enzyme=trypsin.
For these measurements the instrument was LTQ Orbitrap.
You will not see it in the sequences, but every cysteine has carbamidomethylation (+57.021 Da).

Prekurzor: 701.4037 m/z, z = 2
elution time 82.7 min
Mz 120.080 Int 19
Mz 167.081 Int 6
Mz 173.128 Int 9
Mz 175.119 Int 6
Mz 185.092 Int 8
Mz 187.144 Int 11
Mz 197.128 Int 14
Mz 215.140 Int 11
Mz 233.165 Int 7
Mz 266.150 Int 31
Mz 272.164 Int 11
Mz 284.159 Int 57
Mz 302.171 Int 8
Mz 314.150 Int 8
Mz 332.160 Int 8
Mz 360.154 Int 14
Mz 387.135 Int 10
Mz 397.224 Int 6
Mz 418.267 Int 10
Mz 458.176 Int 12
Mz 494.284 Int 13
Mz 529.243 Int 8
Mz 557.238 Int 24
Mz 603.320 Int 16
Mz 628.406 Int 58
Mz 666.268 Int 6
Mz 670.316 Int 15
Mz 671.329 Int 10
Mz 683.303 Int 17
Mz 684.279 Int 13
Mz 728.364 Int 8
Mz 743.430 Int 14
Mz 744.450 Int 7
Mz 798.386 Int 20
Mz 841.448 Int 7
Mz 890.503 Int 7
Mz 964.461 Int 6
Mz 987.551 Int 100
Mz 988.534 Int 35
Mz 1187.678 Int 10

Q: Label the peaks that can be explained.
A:
  418.27 y4
  628.41 y6 +PL
  743.43 y7 +D
  890.50 y8 +F
  987.55 y9 +P
  494.28 y9++
  1187.68 y11 +SI
  215.14 b2 +IT
  302.17 b3 +S
  197.13 b2-H2O
  284.16 b3-H2O
  187.14 a2
  272.16 int. LTG
  360.15 int. PFD
  120.08 imm F

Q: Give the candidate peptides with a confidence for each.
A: ITSIPFDPLTGLK [secure]

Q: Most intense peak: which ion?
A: m/z 987.551 = y9; the last 9 residues (PFDPLTGLK), charge 1+.

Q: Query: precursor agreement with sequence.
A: The calculated m/z equals 701.4030; accordingly, the error equals +0.9 ppm.